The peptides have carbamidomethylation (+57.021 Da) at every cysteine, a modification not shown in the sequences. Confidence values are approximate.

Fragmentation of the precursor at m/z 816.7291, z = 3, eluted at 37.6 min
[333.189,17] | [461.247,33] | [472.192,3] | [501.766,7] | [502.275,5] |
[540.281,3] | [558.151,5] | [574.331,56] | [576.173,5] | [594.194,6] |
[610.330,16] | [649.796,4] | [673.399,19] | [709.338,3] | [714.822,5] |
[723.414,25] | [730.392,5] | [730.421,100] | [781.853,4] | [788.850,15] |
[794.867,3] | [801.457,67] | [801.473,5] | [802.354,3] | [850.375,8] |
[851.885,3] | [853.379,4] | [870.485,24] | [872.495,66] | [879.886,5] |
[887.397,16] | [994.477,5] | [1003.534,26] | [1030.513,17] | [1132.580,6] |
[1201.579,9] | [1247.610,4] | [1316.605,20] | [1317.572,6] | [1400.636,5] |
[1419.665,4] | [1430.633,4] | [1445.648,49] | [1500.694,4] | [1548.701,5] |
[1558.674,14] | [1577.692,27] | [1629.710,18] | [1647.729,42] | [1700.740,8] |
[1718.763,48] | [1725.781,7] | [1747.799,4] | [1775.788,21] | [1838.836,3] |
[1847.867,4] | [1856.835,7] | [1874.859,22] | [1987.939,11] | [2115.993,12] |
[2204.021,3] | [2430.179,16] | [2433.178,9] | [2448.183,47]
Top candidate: SPRPTAIFCGNDEMAAGVLQSAR [99%]
Modifications: only the fixed ones; Formula: C102H166N32O34S2; Precursor mass error: -1.3 ppm; Share of listed intensity explained: 83%; Species: Caulobacter vibrioides; Observed mass: 2447.165 Da; Stretches of unproven order: S1-A6, G10-N11, S21-R23
Labelled peaks: 333.19: y3 | 461.25: y4 | 502.28: y10^2 | 574.33: y5 | 610.33: b6 | 649.80: b12-18^2 | 673.40: y6 | 714.82: b13-17^2 | 723.41: b7 | 730.42: y7 | 788.85: b14^2 | 801.46: y8 | 870.49: b8 | 872.50: y9 | 879.89: b17-17^2 | 994.48: b19^2 | 1003.53: y10 | 1030.51: b9 | 1132.58: y11 | 1201.58: b11 | 1247.61: y12 | 1316.61: b12 | 1445.65: b13 | 1558.67: b14-18 | 1629.71: b15-18 | 1647.73: b15 | 1700.74: b16-18 | 1718.76: b16 | 1725.78: y16 | 1747.80: a17 | 1775.79: b17 | 1838.84: y17 | 1856.84: b18-18 | 1874.86: b18 | 1987.94: b19 | 2115.99: b20 | 2448.18: precursor

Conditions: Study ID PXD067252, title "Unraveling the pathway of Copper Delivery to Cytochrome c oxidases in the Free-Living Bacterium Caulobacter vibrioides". The material is from Caulobacter vibrioides NA1000. Sample conditions: strain: NA1000; material: whole cells. The proteins underwent trypsin digestion. Instrument | timsTOF Pro.